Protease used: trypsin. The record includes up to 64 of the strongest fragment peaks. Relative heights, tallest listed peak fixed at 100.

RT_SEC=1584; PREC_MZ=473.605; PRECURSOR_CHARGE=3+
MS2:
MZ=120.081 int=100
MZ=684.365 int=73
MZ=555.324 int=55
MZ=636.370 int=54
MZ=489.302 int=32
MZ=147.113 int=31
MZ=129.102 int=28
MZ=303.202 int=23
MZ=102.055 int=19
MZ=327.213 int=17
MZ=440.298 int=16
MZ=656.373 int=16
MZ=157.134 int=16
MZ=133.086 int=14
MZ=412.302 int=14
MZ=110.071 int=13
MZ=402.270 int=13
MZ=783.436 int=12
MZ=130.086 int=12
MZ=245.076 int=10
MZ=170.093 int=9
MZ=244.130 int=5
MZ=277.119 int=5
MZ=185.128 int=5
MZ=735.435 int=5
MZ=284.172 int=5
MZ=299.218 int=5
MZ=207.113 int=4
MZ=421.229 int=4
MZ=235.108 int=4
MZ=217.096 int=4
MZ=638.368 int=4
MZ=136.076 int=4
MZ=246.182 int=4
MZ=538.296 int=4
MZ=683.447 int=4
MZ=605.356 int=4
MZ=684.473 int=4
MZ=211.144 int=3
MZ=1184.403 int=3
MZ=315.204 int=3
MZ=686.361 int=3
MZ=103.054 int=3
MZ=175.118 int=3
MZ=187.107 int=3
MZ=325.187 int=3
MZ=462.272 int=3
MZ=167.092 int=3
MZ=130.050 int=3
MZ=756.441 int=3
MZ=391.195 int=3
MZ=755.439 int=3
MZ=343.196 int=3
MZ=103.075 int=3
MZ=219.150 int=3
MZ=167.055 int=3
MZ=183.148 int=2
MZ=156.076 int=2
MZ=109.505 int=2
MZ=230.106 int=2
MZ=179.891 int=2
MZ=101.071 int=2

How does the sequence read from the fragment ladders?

The precursor ion (m/z 473.605, charge 3+) has a neutral mass of 1417.793 Da.

We read the y series from the C-terminus, starting from water plus a proton (19.018):
y1 147.113: +128.095 = K
y2 246.182: +99.069 = V
y3 303.202: +57.020 = G
y4 402.270: +99.068 = V
y5 489.302: +87.032 = S
y6 636.370: +147.068 = F
y7 735.435: +99.065 = V
MH+ - last y ion: 683.37 = a gap of unknown composition

Starting from a proton (1.007), the b series reads from the N-terminus:
b 327.213: +326.206 = a gap of unknown composition
b 440.298: +113.085 = L/I
b 555.324: +115.026 = D
b 684.365: +129.041 = E
b 783.436: +99.071 = V

Reading, N- to C-terminus: <326.206>LDEVFSVGVK (unresolved stretches are given as masses). Any L could be I.

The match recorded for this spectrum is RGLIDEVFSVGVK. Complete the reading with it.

Gap 326.206 -> RGL (326.207)
The peptide's calculated mass is 1417.793 Da.

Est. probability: 0.99
Assigned peaks: {"y1": 147.113, "y2": 246.182, "y3": 303.202, "y4": 402.270, "y5": 489.302, "y6": 636.370, "y7": 735.435, "b3": 327.213, "b4": 440.298, "b5": 555.324, "b6": 684.365, "b7": 783.436, "y1-H2O": 129.102, "y1-NH3": 130.086, "b5-NH3": 538.296, "a3": 299.218, "a4": 412.302, "a6": 656.373, "a7": 755.439, "int(SV)": 187.107, "int(FS-CO)": 207.113, "int(FS-H2O)": 217.096, "int(FS)": 235.108, "int(SVG)": 244.130, "int(DE)": 245.076, "int(SVGV)": 343.196, "int(FSVG)": 391.195, "imm. E": 102.055, "imm. F": 120.081}